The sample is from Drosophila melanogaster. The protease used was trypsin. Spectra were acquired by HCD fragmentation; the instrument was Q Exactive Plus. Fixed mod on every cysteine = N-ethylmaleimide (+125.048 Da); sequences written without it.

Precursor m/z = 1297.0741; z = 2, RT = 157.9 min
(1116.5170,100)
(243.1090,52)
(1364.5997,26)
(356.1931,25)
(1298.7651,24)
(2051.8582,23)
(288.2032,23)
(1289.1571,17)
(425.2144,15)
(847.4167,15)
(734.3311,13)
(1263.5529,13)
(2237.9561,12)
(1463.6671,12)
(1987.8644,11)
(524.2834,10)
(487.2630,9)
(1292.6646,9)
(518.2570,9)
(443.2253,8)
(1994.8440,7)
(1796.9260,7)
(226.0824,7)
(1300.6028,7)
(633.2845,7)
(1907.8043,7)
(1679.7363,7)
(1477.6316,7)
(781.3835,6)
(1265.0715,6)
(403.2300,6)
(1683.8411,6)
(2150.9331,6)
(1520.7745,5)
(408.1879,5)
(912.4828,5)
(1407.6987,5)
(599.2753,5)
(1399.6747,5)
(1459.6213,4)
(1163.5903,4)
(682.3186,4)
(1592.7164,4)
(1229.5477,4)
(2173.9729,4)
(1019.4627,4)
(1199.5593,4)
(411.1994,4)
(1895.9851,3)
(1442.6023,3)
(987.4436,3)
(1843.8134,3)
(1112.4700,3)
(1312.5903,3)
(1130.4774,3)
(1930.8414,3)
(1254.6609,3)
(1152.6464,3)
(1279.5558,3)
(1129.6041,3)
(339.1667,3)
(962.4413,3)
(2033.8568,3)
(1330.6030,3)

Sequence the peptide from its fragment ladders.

A precursor at m/z 1297.0741 with charge 2+ means a neutral mass of 2592.134 Da.

Reading from the C-terminal end, the y series starts at water plus a proton (19.018):
y2 288.2032: +269.1854 = a gap, perhaps L/I + R
y3 403.2300: +115.0268 = D
y4 518.2570: +115.0270 = D
y5 633.2845: +115.0275 = D
y6 734.3311: +101.0466 = T
y7 847.4167: +113.0856 = L/I
y8 962.4413: +115.0246 = D
y9 1019.4627: +57.0214 = G
y10 1116.5170: +97.0543 = P
y11 1263.5529: +147.0359 = M(+15.99)
y12 1364.5997: +101.0468 = T
y13 1463.6671: +99.0674 = V
y14 1592.7164: +129.0493 = E
y15 1679.7363: +87.0199 = S
y16 1907.8043: +228.0680 = C(+125.05)
y17 1994.8440: +87.0397 = S
y18 2051.8582: +57.0142 = G
y19 2150.9331: +99.0749 = V
y20 2237.9561: +87.0230 = S
Beyond the last y ion, up to the whole peptide (MH+): 355.18 = a stretch that the mass alone does not identify

b ladder, read from the N-terminal end, beginning with a proton (1.007):
b2 243.1090: +242.1017 = a gap, perhaps N + Q
b3 356.1931: +113.0841 = L/I
b4 443.2253: +87.0322 = S
b ion 1130.4774: +687.2521 = a stretch that the mass alone does not identify
b ion 1229.5477: +99.0703 = V
b ion 1330.6030: +101.0553 = T
b ion 1477.6316: +147.0286 = M(+15.99)

The steps fix <242.1017>LSVGSCSEVTM(ox)PGDLTDDD<269.1854>, where a mass stands for residues that they leave open. Any L could be I.

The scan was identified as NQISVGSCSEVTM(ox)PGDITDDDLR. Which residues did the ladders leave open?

NQ weighs 242.102, for the gap of 242.1017.
LR weighs 269.185, for the gap of 269.1854.
Total: 2592.132 Da calculated, 2592.134 Da from the precursor.

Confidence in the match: confident
Assignments: 288.2032 y2 | 403.2300 y3 | 518.2570 y4 | 633.2845 y5 | 734.3311 y6 | 847.4167 y7 | 962.4413 y8 | 1019.4627 y9 | 1116.5170 y10 | 1263.5529 y11 | 1364.5997 y12 | 1463.6671 y13 | 1592.7164 y14 | 1679.7363 y15 | 1907.8043 y16 | 1994.8440 y17 | 2051.8582 y18 | 2150.9331 y19 | 2237.9561 y20 | 243.1090 b2 | 356.1931 b3 | 443.2253 b4 | 1130.4774 b10 | 1229.5477 b11 | 1330.6030 b12 | 1477.6316 b13 | 1199.5593 y11-CH4SO | 1300.6028 y12-CH4SO | 1399.6747 y13-CH4SO | 1843.8134 y16-CH4SO | 1930.8414 y17-CH4SO | 1987.8644 y18-CH4SO | 2033.8568 y18-H2O | 226.0824 b2-NH3 | 339.1667 b3-NH3 | 425.2144 b4-H2O | 524.2834 b5-H2O | 1112.4700 b10-H2O | 1312.5903 b12-H2O | 1459.6213 b13-H2O | 1265.0715 prec-CH4SO++